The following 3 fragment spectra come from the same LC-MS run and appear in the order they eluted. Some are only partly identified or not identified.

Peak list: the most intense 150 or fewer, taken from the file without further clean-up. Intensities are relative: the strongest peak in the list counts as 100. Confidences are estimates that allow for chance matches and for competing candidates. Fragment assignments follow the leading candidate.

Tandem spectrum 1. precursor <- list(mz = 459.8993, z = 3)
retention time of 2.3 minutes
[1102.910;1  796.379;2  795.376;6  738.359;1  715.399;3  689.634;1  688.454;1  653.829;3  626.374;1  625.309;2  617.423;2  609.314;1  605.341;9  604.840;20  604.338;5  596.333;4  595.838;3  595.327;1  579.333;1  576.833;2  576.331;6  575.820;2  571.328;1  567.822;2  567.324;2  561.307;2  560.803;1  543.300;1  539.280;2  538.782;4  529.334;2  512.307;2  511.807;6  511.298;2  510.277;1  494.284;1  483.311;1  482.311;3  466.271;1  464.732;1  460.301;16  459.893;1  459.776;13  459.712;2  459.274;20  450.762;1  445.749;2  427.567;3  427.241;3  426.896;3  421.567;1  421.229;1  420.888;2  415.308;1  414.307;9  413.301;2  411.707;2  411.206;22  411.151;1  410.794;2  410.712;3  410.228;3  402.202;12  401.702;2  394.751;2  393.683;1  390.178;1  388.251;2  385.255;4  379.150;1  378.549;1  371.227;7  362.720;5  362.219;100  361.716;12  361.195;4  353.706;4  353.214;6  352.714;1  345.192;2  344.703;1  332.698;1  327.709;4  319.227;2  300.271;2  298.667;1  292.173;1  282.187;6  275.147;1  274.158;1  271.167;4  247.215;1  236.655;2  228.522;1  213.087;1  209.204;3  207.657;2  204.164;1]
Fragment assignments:
414.307: y3
207.657: y3^2
529.334: y4
510.277: y7^2
560.803: y8^2
625.309: y9^2
653.829: y10^2
511.807: y8-H3PO4^2
576.331: y9-H3PO4^2
604.840: y10-H3PO4^2
427.241: precursor-H3PO4^3
415.308: y3+i
512.307: y8-H3PO4^2+i
576.833: y9-H3PO4^2+i
605.341: y10-H3PO4^2+i
Potential peptides:
  AGETR[Label:13C(6)]FT[Phospho]DTR[Label:13C(6)]K[Label:2H(4)] 80%
  AGET[Phospho]R[Label:13C(6)]FTDTR[Label:13C(6)]K[Label:2H(4)] 20%
The fragments leave the site open.

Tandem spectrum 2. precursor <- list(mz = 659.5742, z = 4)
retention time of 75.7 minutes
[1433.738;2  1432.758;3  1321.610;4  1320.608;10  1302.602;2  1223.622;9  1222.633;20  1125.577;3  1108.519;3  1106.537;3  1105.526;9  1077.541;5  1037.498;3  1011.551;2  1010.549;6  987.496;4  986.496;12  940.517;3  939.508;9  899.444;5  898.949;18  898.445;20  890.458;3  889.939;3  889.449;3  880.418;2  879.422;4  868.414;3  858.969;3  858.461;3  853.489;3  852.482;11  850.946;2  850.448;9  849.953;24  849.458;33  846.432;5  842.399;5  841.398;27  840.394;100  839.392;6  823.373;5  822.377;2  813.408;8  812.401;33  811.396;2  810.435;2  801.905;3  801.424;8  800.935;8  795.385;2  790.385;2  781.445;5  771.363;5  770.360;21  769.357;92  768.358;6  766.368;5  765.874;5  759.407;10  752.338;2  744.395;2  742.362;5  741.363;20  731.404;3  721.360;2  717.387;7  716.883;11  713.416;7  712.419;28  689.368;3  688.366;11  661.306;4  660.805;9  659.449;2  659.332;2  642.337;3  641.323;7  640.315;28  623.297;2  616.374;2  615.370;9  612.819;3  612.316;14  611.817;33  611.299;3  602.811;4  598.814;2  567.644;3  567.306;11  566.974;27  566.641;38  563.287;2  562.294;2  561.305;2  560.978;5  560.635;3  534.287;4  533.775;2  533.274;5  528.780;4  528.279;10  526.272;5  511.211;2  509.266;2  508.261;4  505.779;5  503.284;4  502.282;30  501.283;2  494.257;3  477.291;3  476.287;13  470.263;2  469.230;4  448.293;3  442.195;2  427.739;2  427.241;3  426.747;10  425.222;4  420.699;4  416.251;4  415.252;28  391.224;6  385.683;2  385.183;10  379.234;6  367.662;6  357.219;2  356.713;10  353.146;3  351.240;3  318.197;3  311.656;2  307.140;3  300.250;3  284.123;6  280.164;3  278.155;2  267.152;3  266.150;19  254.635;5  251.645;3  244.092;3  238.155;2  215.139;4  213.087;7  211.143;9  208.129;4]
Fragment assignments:
318.197: y2
415.252: y3
208.129: y3^2
502.282: y4
251.645: y4^2
615.370: y5
712.419: y6
356.713: y6^2
879.422: y7
1037.498: y9
1108.519: y10
1320.608: y12
765.874: y14^2
898.445: y17^2
278.155: b2
425.222: b3
526.272: b4
640.315: b5
769.357: b6
385.183: b6^2
840.394: b7
420.699: b7^2
469.230: b8^2
1105.526: b10
781.445: y7-H3PO4
391.224: y7-H3PO4^2
852.482: y8-H3PO4
426.747: y8-H3PO4^2
939.508: y9-H3PO4
470.263: y9-H3PO4^2
1010.549: y10-H3PO4
505.779: y10-H3PO4^2
1125.577: y11-H3PO4
563.287: y11-H3PO4^2
1222.633: y12-H3PO4
1302.602: y12-H2O
611.817: y12-H3PO4^2
1432.758: y14-H3PO4
716.883: y14-H3PO4^2
800.935: y16-H3PO4^2
849.458: y17-H3PO4^2
889.449: y17-H2O^2
889.939: y17-NH3^2
508.261: b4-H2O
254.635: b4-H2O^2
311.656: b5-H2O^2
752.338: b6-NH3
822.377: b7-H2O
823.373: b7-NH3
612.316: a5
741.363: a6
812.401: a7
1077.541: a10
211.143: int. PL
213.087: int. PD
244.092: int. NE
266.150: int. APP
284.123: int. PDA
379.234: int. PAPL
442.195: int. PDASA
476.287: int. PPAPL
494.257: int. PLPDA
267.152: int. APP+i
385.683: b6^2+i
416.251: y3+i
477.291: int. PPAPL+i
503.284: y4+i
509.266: b4-H2O+i
616.374: y5+i
641.323: b5+i
713.416: y6+i
717.387: y14-H3PO4^2+i
742.362: a6+i
766.368: y14^2+i
770.360: b6+i
771.363: b6+2i
813.408: a7+i
841.398: b7+i
842.399: b7+2i
849.953: y17-H3PO4^2+i
850.448: y17-H3PO4^2+2i
850.946: y17-H3PO4^2+3i
853.489: y8-H3PO4+i
880.418: y7+i
898.949: y17^2+i
899.444: y17^2+2i
940.517: y9-H3PO4+i
1011.551: y10-H3PO4+i
1106.537: b10+i
1321.610: y12+i
Potential peptides:
  R[Label:13C(6)]DFTNEAPPAPLPDASAS[Phospho]PLSPHR[Label:13C(6)] 99%
Matched intensity: 76%
Bond coverage: 17 of 23

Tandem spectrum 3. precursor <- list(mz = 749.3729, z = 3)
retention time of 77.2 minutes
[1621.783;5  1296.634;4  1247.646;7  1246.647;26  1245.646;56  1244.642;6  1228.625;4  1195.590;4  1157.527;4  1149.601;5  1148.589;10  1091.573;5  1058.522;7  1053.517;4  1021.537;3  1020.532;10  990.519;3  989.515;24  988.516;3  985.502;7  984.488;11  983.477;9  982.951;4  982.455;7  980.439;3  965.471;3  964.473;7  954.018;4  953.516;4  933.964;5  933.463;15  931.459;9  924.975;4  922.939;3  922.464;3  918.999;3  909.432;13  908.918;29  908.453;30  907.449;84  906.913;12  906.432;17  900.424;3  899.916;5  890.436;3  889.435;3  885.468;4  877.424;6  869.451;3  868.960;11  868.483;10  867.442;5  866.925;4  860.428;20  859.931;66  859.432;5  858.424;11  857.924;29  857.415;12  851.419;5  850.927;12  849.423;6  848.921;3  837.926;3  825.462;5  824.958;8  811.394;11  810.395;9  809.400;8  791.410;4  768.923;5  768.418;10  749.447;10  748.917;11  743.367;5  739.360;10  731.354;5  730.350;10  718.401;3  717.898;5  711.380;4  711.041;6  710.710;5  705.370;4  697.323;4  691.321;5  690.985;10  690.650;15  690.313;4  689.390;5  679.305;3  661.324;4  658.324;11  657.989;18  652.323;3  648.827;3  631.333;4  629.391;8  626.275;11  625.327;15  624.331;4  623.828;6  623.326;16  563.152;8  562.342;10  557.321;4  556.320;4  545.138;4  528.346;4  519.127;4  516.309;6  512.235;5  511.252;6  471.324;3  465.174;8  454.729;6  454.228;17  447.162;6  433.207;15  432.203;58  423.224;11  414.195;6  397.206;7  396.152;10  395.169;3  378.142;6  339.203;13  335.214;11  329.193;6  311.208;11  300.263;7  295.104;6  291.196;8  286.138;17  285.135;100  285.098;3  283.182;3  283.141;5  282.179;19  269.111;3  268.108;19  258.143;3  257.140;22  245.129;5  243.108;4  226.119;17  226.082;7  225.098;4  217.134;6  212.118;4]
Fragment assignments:
282.179: y2
397.206: y3
512.235: y4
739.360: y6
810.395: y7
907.449: y8
454.228: y8^2
1020.532: y9
1091.573: y10
1148.589: y11
1245.646: y12
623.326: y12^2
689.390: y13^2
717.898: y14^2
768.418: y15^2
824.958: y16^2
868.483: y17^2
918.999: y18^2
243.108: b2
1621.783: b16
811.394: b16^2
889.435: y8-H2O
1228.625: y12-NH3
953.516: y19-H3PO4^2
225.098: b2-H2O
226.082: b2-NH3
661.324: b13-H2O^2
743.367: precursor-H2O^3
226.119: int. PGA
283.141: int. PAN
291.196: int. TGK[Label:2H(4)]
339.203: int. PGAL
414.195: int. ANLD
511.252: int. PANLD
626.275: int. PANLDD
283.182: y2+i
454.729: y8^2+i
623.828: y12^2+i
624.331: y12^2+2i
718.401: y14^2+i
768.923: y15^2+i
825.462: y16^2+i
890.436: y8-H2O+i
908.453: y8+i
954.018: y19-H3PO4^2+i
1021.537: y9+i
1149.601: y11+i
1246.647: y12+i
1247.646: y12+2i
Potential peptides:
  QNS[Phospho]TSLTGK[Label:2H(4)]PGALPANLDDMK[Label:2H(4)] 85%
  QNST[Phospho]SLTGK[Label:2H(4)]PGALPANLDDMK[Label:2H(4)] 10%
  QNSTS[Phospho]LTGK[Label:2H(4)]PGALPANLDDMK[Label:2H(4)] 5%
The fragments leave the site open.
Matched intensity: 34%
Bond coverage: 18 of 20

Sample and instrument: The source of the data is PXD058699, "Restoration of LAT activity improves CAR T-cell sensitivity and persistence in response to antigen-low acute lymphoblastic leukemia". The material is from Homo sapiens. Experimental condition: strain: Jurkat (CD22BBz CAR clone) co-incubated with NALM6; material: cells; time: 15 min co-incubation; extract: phosphopeptides (TiO2 and Fe-NTA enrichment); fraction: high pH fraction 5. Proteins were digested with trypsin. Spectra from Q Exactive HF-X, fragmentation method HCD.